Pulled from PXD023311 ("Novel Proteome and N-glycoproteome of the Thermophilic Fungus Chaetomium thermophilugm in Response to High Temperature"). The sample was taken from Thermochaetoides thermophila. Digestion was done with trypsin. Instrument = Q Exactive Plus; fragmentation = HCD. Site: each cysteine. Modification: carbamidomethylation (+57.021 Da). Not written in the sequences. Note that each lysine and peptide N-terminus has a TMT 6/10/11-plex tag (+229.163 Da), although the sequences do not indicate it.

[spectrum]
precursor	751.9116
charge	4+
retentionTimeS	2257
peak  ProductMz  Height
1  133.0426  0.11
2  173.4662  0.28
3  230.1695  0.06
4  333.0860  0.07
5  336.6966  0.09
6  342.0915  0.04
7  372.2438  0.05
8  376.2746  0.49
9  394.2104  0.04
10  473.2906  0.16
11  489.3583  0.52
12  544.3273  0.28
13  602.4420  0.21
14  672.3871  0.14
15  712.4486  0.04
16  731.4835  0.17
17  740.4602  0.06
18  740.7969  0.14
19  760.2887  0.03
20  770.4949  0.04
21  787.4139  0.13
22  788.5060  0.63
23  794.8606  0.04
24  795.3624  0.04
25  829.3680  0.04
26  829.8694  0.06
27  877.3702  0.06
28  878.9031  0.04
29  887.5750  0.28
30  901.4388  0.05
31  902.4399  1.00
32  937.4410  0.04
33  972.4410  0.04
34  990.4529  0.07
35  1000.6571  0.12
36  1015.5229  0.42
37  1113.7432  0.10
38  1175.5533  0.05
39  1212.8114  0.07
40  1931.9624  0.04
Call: AATAQDDICGDGTTSVVLLVGELLK
Match probability: 99%
Modified residues: only the fixed ones | Formula: C124[13C]8H224N30[15N]2O44S | Theoretical neutral mass: 3003.6204 Da | Precursor mass error: -1.0 ppm | Share of listed intensity explained: 80% | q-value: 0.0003 | Protein: T-complex protein 1 subunit zeta (CTHT_0019120, G0S2Z9) | Position in protein: 80-104 | Order not fixed by the main ion series: A1-A2, G10-V16
Annotated peaks:
ion	m/z
imm(C(cam))	133.0426
cleaved tag	230.1695
internal CGD	333.0860
b2	372.2438
y1	376.2746
b3	473.2906
y2	489.3583
b4	544.3273
y3	602.4420
b5	672.3871
y4	731.4835
y5-H2O	770.4949
b6	787.4139
y5	788.5060
y6	887.5750
b7	902.4399
y7	1000.6571
b8	1015.5229
y8	1113.7432
b9	1175.5533
y9	1212.8114